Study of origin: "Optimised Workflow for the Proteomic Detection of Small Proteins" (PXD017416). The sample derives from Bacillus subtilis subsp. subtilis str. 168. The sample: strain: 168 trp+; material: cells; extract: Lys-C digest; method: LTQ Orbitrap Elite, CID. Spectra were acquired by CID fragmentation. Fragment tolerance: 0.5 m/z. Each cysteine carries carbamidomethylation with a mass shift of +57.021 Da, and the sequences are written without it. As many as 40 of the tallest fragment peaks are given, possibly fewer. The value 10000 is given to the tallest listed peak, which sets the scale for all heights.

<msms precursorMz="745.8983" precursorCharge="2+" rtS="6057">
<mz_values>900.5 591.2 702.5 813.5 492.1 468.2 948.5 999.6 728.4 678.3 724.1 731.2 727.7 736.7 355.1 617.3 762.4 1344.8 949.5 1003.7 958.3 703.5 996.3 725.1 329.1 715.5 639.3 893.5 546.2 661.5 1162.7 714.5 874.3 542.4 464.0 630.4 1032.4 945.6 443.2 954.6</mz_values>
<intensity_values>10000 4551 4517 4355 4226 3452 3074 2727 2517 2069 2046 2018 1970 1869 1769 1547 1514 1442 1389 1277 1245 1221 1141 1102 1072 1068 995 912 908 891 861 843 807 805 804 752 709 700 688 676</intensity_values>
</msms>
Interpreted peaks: 329.1 b3 | 492.1 b4 | 546.2 y5 | 591.2 b5 | 617.3 y6 | 630.4 y12-H2O²⁺ | 639.3 y12²⁺ | 678.3 b6 | 736.7 precursor-H2O²⁺ | 813.5 y8 | 874.3 b8 | 900.5 y9 | 945.6 b9 | 999.6 y10 | 1032.4 b10 | 1162.7 y11 | 1344.8 b13
Rank 1: [+43.0058]-GIDYVSPVASAQIK
Assignment confidence: 90%
Modifications: carbamylation on the N-terminus
Mass error: +2.9 ppm
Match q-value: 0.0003
Protein: 3-phosphoshikimate 1-carboxyvinyltransferase (aroA, P20691)
Residues: 155-168
Taxon: Bacillus subtilis
Observed mass: 1489.782 Da